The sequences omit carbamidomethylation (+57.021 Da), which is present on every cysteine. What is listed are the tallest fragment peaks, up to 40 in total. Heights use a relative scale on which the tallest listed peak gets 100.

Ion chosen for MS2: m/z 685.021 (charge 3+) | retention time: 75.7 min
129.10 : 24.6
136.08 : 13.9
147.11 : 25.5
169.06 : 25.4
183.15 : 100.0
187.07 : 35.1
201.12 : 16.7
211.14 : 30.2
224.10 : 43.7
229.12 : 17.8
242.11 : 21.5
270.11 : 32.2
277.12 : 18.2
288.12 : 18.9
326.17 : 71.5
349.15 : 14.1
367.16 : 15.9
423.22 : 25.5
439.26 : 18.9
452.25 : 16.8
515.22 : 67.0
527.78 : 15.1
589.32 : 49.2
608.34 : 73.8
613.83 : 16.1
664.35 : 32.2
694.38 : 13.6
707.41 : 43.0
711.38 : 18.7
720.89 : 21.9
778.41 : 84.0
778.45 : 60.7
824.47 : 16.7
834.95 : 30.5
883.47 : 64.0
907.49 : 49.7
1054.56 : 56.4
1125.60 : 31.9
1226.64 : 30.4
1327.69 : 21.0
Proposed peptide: EGTPIDLTTAFEAVGKFEK
Confidence: 0.99
Chemical formula: C93H145N21O31
Peak labels:
129.10 : 24.6 [y1-H2O]
136.08 : 13.9 [n/a]
147.11 : 25.5 [y1]
169.06 : 25.4 [b2-H2O]
183.15 : 100.0 [int(PI-CO)]
187.07 : 35.1 [b2]
201.12 : 16.7 [int(ID-CO)]
211.14 : 30.2 [int(PI)]
224.10 : 43.7 [n/a]
229.12 : 17.8 [int(ID)]
242.11 : 21.5 [n/a]
270.11 : 32.2 [b3-H2O]
277.12 : 18.2 [int(FE)]
288.12 : 18.9 [b3]
326.17 : 71.5 [int(PID)]
349.15 : 14.1 [n/a]
367.16 : 15.9 [b4-H2O]
423.22 : 25.5 [y3]
439.26 : 18.9 [int(PIDL)]
452.25 : 16.8 [n/a]
515.22 : 67.0 [n/a]
527.78 : 15.1 [y9^2]
589.32 : 49.2 [y16^3]
608.34 : 73.8 [y5]
613.83 : 16.1 [y11^2]
664.35 : 32.2 [y12^2]
694.38 : 13.6 [n/a]
707.41 : 43.0 [y6]
711.38 : 18.7 [n/a]
720.89 : 21.9 [y13^2]
778.41 : 84.0 [y14^2]
778.45 : 60.7 [y7]
824.47 : 16.7 [n/a]
834.95 : 30.5 [y15^2]
883.47 : 64.0 [y16^2]
907.49 : 49.7 [y8]
1054.56 : 56.4 [y9]
1125.60 : 31.9 [y10]
1226.64 : 30.4 [y11]
1327.69 : 21.0 [y12]

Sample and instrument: The study's record names Sulfurospirillum multivorans and Sulfurospirillum cavolei NBRC 109482. Experimental condition: material: cells; extract: crude extract, short SDS gel cleanup. The protease here was trypsin. Measured on Orbitrap Fusion (HCD).